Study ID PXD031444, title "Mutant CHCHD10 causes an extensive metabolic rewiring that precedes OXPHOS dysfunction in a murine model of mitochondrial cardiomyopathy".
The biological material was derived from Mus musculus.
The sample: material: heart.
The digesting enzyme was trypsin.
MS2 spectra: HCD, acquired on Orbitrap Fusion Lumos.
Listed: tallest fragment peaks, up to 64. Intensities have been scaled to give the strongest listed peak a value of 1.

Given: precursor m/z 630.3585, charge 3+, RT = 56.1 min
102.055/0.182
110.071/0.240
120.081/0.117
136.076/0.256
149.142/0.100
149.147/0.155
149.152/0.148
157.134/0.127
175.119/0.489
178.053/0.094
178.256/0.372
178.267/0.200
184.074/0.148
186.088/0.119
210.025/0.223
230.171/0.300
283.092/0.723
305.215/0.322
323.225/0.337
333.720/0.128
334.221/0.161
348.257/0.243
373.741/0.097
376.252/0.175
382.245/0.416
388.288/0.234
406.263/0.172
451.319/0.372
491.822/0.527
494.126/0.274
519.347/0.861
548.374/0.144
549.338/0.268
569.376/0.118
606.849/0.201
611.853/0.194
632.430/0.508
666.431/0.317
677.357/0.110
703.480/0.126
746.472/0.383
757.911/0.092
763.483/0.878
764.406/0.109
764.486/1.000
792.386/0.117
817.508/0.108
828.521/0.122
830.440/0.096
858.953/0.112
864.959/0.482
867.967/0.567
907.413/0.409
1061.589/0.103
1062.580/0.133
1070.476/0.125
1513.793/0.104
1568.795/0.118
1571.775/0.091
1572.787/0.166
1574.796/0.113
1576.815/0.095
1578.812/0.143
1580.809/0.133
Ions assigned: y1+ 175.119, y5++ 491.822, y6++ 549.338, y7++ 606.849, y9+ 1513.793, b1+ 376.252, b3+ 677.357, b4+ 792.386, b5+ 907.413, b6+ 1070.476, y3-NH3+ 703.480, a1+ 348.257, imm Y 136.076, cleaved tag 305.215
Proposed peptides:
1. [+304.2071]-AWDDDYVLK[+304.2071]R, 90%
Mass error: +10.4 ppm; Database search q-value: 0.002; Protein match: E3 ubiquitin-protein ligase HECTD1 (Hectd1, Q69ZR2)